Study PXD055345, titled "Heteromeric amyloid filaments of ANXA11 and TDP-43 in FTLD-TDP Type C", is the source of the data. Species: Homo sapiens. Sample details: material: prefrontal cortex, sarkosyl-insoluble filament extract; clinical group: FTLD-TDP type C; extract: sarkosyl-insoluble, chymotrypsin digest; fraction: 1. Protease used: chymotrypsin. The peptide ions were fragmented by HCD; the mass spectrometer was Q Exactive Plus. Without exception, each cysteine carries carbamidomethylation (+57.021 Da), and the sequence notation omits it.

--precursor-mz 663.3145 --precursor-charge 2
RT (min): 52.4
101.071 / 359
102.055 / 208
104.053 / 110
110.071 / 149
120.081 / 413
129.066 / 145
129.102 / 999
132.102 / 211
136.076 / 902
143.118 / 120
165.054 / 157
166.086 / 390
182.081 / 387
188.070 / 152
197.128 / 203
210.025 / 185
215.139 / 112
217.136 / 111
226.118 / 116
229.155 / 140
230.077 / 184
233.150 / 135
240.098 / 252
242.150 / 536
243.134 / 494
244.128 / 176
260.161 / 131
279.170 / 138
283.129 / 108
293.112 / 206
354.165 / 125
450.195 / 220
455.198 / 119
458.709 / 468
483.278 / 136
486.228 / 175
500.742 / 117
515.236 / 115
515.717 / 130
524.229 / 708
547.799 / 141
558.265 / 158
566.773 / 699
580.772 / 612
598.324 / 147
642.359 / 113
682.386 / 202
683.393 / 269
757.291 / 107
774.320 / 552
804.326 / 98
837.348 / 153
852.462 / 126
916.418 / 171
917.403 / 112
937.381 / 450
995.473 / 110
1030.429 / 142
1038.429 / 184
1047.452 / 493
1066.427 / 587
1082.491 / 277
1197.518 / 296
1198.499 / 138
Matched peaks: 101.071 -> imm. Q; 104.053 -> imm. M; 120.081 -> imm. F; 166.086 -> y(1); 226.118 -> b(2)-H2O; 244.128 -> b(2); 279.170 -> y(2); 450.195 -> b(8)-NH3^2; 458.709 -> b(8)^2; 515.717 -> b(9)-NH3^2; 524.229 -> b(9)^2; 580.772 -> b(10)^2; 916.418 -> b(8); 1030.429 -> b(9)-NH3; 1047.452 -> b(9); 1082.491 -> y(9); 1197.518 -> y(10)
Ranking:
* KDSAQRDDMIF (0.90)
Modifications: none; Mass error: +4.7 ppm; Matched intensity: 31%; Bond coverage: 5 of 10; From protein: Sodium/potassium-transporting ATPase subunit beta-1 (ATP1B1, P05026); Protein positions: 113-123; Protein's organism: Homo sapiens; Measured neutral mass: 1324.614 Da